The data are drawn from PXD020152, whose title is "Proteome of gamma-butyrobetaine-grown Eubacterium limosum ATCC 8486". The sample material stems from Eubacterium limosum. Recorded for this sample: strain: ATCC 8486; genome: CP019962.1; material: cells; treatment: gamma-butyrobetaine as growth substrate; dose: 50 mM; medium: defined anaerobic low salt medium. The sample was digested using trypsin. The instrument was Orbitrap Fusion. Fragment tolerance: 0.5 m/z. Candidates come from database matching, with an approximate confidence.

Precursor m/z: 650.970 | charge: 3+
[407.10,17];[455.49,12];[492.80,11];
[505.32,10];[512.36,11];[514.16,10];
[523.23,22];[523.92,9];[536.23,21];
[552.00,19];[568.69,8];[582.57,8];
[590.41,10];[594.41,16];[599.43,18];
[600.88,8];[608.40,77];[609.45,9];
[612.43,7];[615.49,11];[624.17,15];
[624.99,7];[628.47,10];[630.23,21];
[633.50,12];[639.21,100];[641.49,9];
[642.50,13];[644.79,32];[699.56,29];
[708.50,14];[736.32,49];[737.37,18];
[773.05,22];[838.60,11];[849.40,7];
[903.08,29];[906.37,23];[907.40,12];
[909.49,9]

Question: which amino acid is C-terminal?
Lysine (K).

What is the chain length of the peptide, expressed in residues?
Length: 17 residues.

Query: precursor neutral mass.
Using (m/z − 1.00728) × 3, the mass is 1949.888 Da.

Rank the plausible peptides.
{"SHPVC[Carbamidomethyl]FSTEGISLEMEK": "99%"}

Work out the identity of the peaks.
608.40 b11++; 736.32 y6; 644.79 parent-H2O+++; 903.08 b16++; 906.37 y8; 773.05 b14++; 523.23 b9++; 536.23 y4; 552.00 b10++; 737.37 y6 M+1; 599.43 b11-H2O++; 407.10 y3; 708.50 b13++; 907.40 y8 M+1; 838.60 b15++; 568.69 y10++; 849.40 y7; 612.43 y11++

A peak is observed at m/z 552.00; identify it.
m/z 552.00 corresponds to b10++, i.e. the first 10 residues (SHPVCFSTEG), charge 2+.

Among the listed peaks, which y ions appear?
y3, y4, y6, y7, y8, y10 and y11.